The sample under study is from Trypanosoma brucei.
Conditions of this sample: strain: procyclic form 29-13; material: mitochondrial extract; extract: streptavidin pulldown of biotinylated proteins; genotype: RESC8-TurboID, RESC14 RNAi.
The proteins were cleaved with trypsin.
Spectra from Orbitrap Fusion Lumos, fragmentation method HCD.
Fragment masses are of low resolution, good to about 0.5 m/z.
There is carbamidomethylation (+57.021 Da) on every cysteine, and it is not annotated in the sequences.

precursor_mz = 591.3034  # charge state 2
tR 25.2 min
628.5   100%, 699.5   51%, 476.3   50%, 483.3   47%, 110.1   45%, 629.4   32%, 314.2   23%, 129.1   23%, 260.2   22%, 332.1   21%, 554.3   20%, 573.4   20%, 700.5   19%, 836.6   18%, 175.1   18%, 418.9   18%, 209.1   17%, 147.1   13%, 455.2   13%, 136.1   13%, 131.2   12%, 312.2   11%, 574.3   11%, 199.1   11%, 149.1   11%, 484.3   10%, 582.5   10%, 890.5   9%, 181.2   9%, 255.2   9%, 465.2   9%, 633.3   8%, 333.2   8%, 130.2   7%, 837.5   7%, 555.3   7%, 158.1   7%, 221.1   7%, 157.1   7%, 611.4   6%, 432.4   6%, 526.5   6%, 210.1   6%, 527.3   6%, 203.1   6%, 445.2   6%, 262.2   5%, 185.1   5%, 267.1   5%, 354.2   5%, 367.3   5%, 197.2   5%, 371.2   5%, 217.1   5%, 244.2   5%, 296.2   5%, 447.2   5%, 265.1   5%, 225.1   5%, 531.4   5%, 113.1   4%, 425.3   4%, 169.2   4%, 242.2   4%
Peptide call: [Acetyl]-SSEHAPVVASR
Confidence in the match: 0.99
Mods: acetylation on the N-terminus | Monoisotopic mass: 1180.5837 Da | Precursor mass error: +7.3 ppm | Protein match: Mitochondrial carrier protein, putative (10C8.285, Q587G5) | Taxon: Trypanosoma brucei | Neutral mass: 1180.592 Da
Assignments: {"110.1": "immonium H", "130.2": "b1", "157.1": "y1-H2O", "158.1": "y1-NH3", "175.1": "y1", "199.1": "b2-H2O", "217.1": "b2", "244.2": "y2-H2O", "262.2": "y2", "418.9": "y8++", "432.4": "y4", "455.2": "a4", "465.2": "b4-H2O", "483.3": "b4", "484.3": "b4 M+1", "531.4": "y5", "554.3": "b5", "555.3": "b5 M+1", "582.5": "precursor-H2O++", "611.4": "y6-NH3", "628.5": "y6", "629.4": "y6 M+1", "633.3": "b6-H2O", "699.5": "y7", "700.5": "y7 M+1", "836.6": "y8", "837.5": "y8 M+1"}